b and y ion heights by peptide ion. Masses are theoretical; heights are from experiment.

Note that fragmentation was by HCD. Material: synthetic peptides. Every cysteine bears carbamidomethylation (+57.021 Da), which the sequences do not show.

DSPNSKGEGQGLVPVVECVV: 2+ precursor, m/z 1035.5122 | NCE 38
	118.086 | 17% y1
	203.066 | 17% b2
	217.155 | 83% y2
	377.185 | 100% y3
	414.162 | 32% b4
	501.194 | 55% b5
	506.228 | 31% y4
	529.231 | 64% b11^2
	585.773 | 23% b12^2
	605.296 | 18% y5
	629.289 | 32% b6
	635.307 | 17% b13^2
	686.310 | 40% b7
	801.417 | 85% y7
	815.353 | 84% b8
	872.374 | 16% b9
	1000.433 | 23% b10
	1057.454 | 52% b11
	1170.539 | 63% b12
	1269.607 | 93% b13

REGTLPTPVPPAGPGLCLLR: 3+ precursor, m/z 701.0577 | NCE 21
	327.682 | 1% b6^2
	378.206 | 1% b7^2
	414.742 | 1% y7^2
	426.732 | 6% b8^2
	476.267 | 6% b9^2
	524.793 | 5% b10^2
	527.297 | 1% y10^2
	557.304 | 2% b5
	561.318 | 1% y4
	573.319 | 1% b11^2
	575.824 | 100% y11^2
	608.838 | 1% b12^2
	637.349 | 2% b13^2
	673.884 | 5% y13^2
	755.405 | 7% b7
	772.935 | 1% y15^2
	828.476 | 1% y7
	885.497 | 1% y8
	951.526 | 34% b9
	1053.587 | 4% y10
	1150.640 | 9% y11

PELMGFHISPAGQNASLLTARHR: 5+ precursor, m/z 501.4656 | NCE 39
	175.119 | 94% y1
	227.103 | 69% b2
	312.178 | 23% y2
	320.686 | 12% y5^2
	340.187 | 31% b3
	377.228 | 28% y6^2
	406.692 | 35% b7^2
	433.770 | 40% y7^2
	463.234 | 15% b8^2
	468.279 | 7% y3
	471.227 | 5% b4
	477.286 | 100% y8^2
	506.750 | 65% b9^2
	512.804 | 47% y9^2
	555.276 | 10% b10^2
	569.826 | 49% y10^2
	590.795 | 6% b11^2
	640.364 | 7% y5
	659.357 | 4% y18^3
	675.317 | 14% b6
	753.448 | 6% y6
	812.376 | 18% b7
	925.460 | 4% b8
	1012.492 | 10% b9

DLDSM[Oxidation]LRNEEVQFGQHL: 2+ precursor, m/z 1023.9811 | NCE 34
	132.102 | 2% y1
	229.118 | 8% b2
	269.161 | 100% y2
	344.145 | 4% b3
	397.219 | 3% y3
	431.177 | 5% b4
	454.241 | 16% y4
	601.309 | 16% y5
	610.267 | 2% b10^2
	659.801 | 2% b11^2
	729.368 | 4% y6
	828.436 | 4% y7
	852.412 | 5% y14^2
	957.479 | 6% y8
	958.434 | 3% b16^2
	1200.564 | 3% y10
	1219.526 | 8% b10
	1318.594 | 5% b11
	1446.653 | 2% b12